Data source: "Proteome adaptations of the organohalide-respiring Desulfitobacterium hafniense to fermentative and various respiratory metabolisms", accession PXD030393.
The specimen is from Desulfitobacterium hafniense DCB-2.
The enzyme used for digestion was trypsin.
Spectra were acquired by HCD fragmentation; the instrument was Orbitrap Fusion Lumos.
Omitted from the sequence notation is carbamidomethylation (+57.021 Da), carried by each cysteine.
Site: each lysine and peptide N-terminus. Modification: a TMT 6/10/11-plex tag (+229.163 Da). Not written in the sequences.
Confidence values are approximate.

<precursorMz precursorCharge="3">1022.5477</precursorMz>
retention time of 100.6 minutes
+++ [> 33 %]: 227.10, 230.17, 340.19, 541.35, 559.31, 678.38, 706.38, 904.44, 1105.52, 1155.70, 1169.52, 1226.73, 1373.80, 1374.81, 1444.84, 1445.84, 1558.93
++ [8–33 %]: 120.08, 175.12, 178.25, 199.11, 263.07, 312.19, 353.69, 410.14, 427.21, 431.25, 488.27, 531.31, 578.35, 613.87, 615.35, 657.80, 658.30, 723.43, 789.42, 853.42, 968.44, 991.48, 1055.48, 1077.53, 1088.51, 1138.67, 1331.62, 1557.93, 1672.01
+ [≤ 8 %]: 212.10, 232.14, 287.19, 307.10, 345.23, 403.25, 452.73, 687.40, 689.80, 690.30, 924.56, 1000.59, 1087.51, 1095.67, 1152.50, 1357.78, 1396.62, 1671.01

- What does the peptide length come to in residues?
  Residues: 25.

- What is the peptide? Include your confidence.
  GGSGAFM(+15.99)DSNPEIIAFAPCKPVLGR
Confidence in the match: firm

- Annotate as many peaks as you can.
  Imm-F = 120.08; y1 = 175.12; internal PE-CO = 199.11; internal NP = 212.10; internal PE = 227.10; cleaved tag = 230.17; y2 = 232.14; internal M(+15.99)D = 263.07; b1 = 287.19; internal PEI = 340.19; y3 = 345.23; a3 = 403.25; internal FM(+15.99)D = 410.14; b3 = 431.25; b4 = 488.27; a5 = 531.31; y5 = 541.35; b5 = 559.31; y8++ = 578.35; y9++ = 613.87; internal PCK = 615.35; a6 = 678.38; y10++ = 687.40; b6 = 706.38; b7-CH4SO = 789.42; b7 = 853.42; b8-CH4SO = 904.44; internal PCKPVL = 924.56; b8 = 968.44; b9-CH4SO = 991.48; b9 = 1055.48; b10-CH4SO = 1105.52; y8-NH3 = 1138.67; b10-NH3 = 1152.50; y8 = 1155.70; b10 = 1169.52; y9 = 1226.73; b12-CH4SO = 1331.62; y10 = 1373.80; y10 isotope = 1374.81; y11 = 1444.84; y11 isotope = 1445.84; y12 = 1557.93; y12 isotope = 1558.93; y13 = 1671.01; y13 isotope = 1672.01

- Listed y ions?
  y1, y2, y3, y5, y8, y9, y10, y11, y12 and y13.

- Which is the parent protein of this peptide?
  Beta-lactamase domain protein (Dhaf_0271, B8G0S0), residues 91 to 115.

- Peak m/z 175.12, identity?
  The ion y1 accounts for m/z 175.12: the last residue (R), charge 1+.